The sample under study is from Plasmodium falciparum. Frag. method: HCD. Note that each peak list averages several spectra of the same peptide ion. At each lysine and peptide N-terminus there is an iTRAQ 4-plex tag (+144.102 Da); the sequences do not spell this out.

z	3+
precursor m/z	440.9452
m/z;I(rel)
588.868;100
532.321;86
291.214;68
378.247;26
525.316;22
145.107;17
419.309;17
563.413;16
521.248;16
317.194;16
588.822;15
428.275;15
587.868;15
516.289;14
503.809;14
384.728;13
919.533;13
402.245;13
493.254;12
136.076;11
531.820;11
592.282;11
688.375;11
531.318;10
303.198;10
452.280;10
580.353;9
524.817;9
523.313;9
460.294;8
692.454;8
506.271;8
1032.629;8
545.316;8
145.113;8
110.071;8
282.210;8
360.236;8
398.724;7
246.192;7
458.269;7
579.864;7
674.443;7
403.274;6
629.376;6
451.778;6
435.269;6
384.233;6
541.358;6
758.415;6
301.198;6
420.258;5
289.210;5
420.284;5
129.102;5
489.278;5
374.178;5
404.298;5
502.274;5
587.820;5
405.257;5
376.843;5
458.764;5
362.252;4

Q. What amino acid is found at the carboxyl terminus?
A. Lysine, written K.

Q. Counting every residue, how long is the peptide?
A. Number of residues: 8.

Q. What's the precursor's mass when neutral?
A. With 1.00728 as the proton mass, (m/z − 1.00728) × 3 = 1319.814 Da.

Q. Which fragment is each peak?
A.
m/z 291.21: y1 +K
m/z 563.41: y2 +K
m/z 282.21: y2^2+
m/z 692.45: y3 +E
m/z 403.27: y4^2+ +L
m/z 460.29: y5^2+ +N
m/z 503.81: y6^2+ +S
m/z 532.32: y7^2+ +G
m/z 402.25: b3 +IGS
m/z 516.29: b4 +N
m/z 629.38: b5 +L
m/z 758.42: b6 +E
m/z 674.44: y3-H2O
m/z 451.78: y5-NH3^2+
m/z 523.31: y7-H2O^2+
m/z 384.23: b3-H2O
m/z 435.27: precursor-NH3^3+
m/z 145.11: cleaved tag

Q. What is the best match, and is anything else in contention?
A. IGSNLEKK [high]

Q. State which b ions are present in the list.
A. b3, b4, b5 and b6.

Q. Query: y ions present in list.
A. y1, y2, y3, y4, y5, y6 and y7.

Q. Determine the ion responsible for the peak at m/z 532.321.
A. For m/z 532.321, the assignment is y7^2+: the last 7 residues (GSNLEKK), charge 2+.